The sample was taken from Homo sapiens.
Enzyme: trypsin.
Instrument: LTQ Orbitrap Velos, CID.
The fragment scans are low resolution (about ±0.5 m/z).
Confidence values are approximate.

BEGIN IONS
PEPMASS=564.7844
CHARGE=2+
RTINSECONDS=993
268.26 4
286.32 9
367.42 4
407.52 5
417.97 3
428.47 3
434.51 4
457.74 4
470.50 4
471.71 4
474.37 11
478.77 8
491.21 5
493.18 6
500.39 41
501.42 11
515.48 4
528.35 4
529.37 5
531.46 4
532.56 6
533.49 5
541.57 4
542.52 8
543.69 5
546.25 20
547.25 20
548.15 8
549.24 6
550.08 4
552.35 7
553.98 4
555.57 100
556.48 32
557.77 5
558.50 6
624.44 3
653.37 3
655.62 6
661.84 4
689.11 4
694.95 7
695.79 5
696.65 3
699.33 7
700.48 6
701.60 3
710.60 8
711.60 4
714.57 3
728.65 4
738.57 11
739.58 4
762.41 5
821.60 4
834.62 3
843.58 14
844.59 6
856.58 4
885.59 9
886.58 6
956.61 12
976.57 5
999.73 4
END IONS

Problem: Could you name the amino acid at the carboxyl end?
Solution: K, that is, lysine.

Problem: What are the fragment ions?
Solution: 268.26 [y2 +DK[Label:13C(6)]], 367.42 [y3 +V], 624.44 [y5 +EQ], 738.57 [y6 +N], 885.59 [y7 +F], 956.61 [y8 +A], 478.77 [y8^2], 762.41 [b7], 976.57 [b9 +VD], 843.58 [b8-H2O], 555.57 [parent-H2O^2], 739.58 [y6 iso1], 886.58 [y7 iso1]

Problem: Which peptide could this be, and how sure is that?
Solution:
#1 ATAFNEQVDK[Label:13C(6)], secure

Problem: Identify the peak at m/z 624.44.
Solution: The peak at m/z 624.44 is y5: the last 5 residues (EQVDK), charge 1+.

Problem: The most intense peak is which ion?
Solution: The signal at m/z 555.57 corresponds to parent-H2O^2, namely the whole peptide after loss of water.

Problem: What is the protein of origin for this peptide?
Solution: Replication protein A 70 kDa DNA-binding subunit (RPA1, P27694), residues 235 to 244.

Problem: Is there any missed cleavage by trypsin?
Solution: Zero missed sites.